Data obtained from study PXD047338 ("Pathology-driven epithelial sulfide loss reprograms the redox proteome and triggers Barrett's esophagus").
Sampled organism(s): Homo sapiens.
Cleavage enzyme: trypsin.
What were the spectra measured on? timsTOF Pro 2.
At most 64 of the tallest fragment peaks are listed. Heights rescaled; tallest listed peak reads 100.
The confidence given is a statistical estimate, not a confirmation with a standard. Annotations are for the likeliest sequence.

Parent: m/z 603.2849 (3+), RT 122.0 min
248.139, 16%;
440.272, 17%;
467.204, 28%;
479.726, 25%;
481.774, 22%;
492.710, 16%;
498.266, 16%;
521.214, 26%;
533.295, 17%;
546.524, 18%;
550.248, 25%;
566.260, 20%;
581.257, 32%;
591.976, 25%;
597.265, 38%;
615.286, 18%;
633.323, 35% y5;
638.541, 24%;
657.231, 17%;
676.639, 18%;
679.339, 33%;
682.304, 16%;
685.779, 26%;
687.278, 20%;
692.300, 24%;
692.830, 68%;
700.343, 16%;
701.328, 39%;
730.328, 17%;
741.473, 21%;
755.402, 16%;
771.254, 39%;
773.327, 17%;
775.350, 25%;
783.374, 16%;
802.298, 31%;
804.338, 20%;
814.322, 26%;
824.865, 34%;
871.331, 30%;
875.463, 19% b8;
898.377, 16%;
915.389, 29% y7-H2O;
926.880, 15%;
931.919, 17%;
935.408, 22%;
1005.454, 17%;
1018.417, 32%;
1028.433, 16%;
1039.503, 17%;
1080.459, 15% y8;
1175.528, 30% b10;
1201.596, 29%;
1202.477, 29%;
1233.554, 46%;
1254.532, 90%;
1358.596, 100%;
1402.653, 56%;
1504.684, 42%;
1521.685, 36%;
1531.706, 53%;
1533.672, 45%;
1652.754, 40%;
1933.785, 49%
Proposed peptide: LTGKDVNFEFPEFQL + an aluminium ion in place of three protons (+23.958 Da) (site open) 40%; alternatively something else 60%
Precursor neutral mass: 1806.833 Da